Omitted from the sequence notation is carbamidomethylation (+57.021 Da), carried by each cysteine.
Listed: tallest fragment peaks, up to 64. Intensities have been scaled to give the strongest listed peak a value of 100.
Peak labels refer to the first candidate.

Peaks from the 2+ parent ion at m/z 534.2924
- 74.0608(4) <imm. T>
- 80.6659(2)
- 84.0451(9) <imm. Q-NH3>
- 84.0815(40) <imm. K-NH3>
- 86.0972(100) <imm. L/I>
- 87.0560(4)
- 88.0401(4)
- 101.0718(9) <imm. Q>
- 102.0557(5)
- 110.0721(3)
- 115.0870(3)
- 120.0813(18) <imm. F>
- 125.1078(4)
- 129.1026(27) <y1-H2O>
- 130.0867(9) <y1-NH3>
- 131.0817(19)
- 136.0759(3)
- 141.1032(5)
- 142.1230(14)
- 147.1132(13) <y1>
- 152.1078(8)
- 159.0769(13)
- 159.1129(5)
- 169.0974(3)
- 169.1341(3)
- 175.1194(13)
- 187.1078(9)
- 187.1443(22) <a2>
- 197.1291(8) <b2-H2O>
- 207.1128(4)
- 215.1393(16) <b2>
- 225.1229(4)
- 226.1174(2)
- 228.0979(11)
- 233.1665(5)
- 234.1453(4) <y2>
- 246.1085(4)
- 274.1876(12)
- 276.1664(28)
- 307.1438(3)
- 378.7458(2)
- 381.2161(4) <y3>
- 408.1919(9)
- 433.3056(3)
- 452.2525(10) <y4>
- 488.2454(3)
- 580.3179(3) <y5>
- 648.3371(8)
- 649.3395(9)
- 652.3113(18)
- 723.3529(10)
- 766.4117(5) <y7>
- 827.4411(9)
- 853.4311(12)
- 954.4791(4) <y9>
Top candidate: LTSSVQAFSK
ID confidence: 99%
Also possible: n/a
Mods: none; Theoretical neutral mass: 1066.5659 Da; Precursor error: +4.1 ppm; Explained intensity: 52%; Source protein: Alpha-catulin (CTNNAL1, Q9UBT7); Residues: 637-646; Organism: Homo sapiens; Precursor neutral mass: 1066.570 Da; Order not shown by the fragments: S4-V5

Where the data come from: Sample origin: Homo sapiens. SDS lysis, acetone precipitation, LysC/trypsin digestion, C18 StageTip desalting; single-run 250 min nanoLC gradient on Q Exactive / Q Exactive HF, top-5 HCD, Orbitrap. Peptides were generated by digestion with trypsin. The spectra were recorded with HCD fragmentation.